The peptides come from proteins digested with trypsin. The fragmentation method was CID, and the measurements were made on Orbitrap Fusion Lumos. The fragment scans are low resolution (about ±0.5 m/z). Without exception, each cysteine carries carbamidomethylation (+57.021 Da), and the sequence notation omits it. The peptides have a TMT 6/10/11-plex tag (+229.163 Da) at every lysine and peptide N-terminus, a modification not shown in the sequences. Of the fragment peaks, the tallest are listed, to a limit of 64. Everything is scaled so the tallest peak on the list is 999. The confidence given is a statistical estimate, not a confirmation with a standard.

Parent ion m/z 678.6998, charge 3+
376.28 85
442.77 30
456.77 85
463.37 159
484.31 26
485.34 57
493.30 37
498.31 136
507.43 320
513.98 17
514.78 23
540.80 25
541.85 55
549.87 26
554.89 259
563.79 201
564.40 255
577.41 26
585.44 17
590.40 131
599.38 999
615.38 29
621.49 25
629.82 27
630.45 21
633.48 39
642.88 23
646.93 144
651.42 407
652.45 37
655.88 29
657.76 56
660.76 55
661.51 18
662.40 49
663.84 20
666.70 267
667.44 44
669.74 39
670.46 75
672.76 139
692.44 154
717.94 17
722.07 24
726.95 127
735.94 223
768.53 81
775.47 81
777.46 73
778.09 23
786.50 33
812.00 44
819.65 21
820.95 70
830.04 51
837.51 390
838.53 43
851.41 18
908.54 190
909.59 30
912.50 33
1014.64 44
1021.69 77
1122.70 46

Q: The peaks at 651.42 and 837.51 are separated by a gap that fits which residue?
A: Delta = 186.09; match: tryptophan (W) (residue mass 186.08).

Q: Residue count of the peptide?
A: The peptide is 15 residues long.

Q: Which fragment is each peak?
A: 376.28 is y1 | 456.77 is b7^2 | 463.37 is y2 | 498.31 is b8-18^2 | 507.43 is b8^2 | 554.89 is b9-18^2 | 563.79 is b9^2 | 564.40 is y3 | 590.40 is b10-18^2 | 599.38 is b10^2 or b4-18 | 630.45 is y9^2 | 633.48 is y4-18 | 651.42 is y4 | 652.45 is y4 13C | 672.76 is precursor-18^3 | 692.44 is b11^2 | 726.95 is b12-18^2 | 735.94 is b12^2 | 775.47 is b6 | 786.50 is b13^2 | 830.04 is b14^2 | 837.51 is y5 | 838.53 is y5 13C | 908.54 is y6 | 909.59 is y6 13C | 912.50 is b7 | 1021.69 is y7 | 1122.70 is y8

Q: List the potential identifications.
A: VACGSAHTLAWSTSK (near certain, 99%)

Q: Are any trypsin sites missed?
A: No.

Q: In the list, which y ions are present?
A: y1, y2, y3, y4, y5, y6, y7, y8 and y9.

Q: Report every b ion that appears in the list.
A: b6, b7, b8, b9, b11, b12, b13 and b14.

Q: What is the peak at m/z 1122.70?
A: The m/z 1122.70 peak is y8, meaning the last 8 residues (TLAWSTSK), charge 1+.